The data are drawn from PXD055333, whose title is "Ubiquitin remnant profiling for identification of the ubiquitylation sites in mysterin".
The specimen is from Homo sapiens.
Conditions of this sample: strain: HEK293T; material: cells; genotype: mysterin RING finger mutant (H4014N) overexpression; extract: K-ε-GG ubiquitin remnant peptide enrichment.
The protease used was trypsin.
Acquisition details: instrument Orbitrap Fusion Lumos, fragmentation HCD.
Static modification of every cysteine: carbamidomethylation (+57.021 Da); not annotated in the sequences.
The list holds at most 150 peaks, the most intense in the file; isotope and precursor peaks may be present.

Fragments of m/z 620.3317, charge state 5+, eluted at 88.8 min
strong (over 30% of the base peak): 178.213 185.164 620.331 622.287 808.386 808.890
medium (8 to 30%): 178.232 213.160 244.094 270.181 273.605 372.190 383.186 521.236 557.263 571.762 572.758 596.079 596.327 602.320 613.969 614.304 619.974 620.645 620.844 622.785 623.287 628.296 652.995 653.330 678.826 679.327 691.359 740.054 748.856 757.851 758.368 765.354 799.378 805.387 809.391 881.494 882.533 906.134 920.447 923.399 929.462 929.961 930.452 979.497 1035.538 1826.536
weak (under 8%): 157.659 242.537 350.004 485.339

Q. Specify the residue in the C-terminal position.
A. The residue is arginine (R).

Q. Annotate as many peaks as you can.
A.
- 185.16: a2
- 213.16: b2
- 244.09: internal-DQ
- 270.18: b3
- 383.19: y6^2
- 521.24: y8^2
- 557.26: y4
- 571.76: y9^2
- 620.33: p^5
- 622.29: y10^2
- 622.79: y10^2 isotope
- 623.29: y10^2 2nd isotope
- 628.30: y5
- 653.00: y16^3
- 653.33: y16^3 isotope
- 678.83: y11^2
- 679.33: y11^2 isotope
- 748.86: y13-H2O^2
- 757.85: y13^2
- 765.35: y6
- 799.38: y14-H2O^2
- 808.39: y14^2
- 808.89: y14^2 isotope
- 809.39: y14^2 2nd isotope
- 881.49: b9
- 920.45: y15-H2O^2
- 929.46: y15^2
- 929.96: y15^2 isotope
- 1035.54: y17^2

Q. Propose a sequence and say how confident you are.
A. IVGLVGVDQFLVK[+114.0429]TGTITTFEHAHNMR
Chance of being right: 99%

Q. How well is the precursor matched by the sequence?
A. Referenced to the computed m/z of 620.3309, the error is +1.4 ppm.

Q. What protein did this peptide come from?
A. Elongation factor 2 (EEF2, P13639), residues 469 to 495.

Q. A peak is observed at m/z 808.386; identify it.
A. The peak at m/z 808.386 is the ion y14^2, which here means the last 14 residues (TGTITTFEHAHNMR), charge 2+.

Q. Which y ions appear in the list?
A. y4, y5, y6, y8, y9, y10, y11, y13, y14, y15, y16 and y17.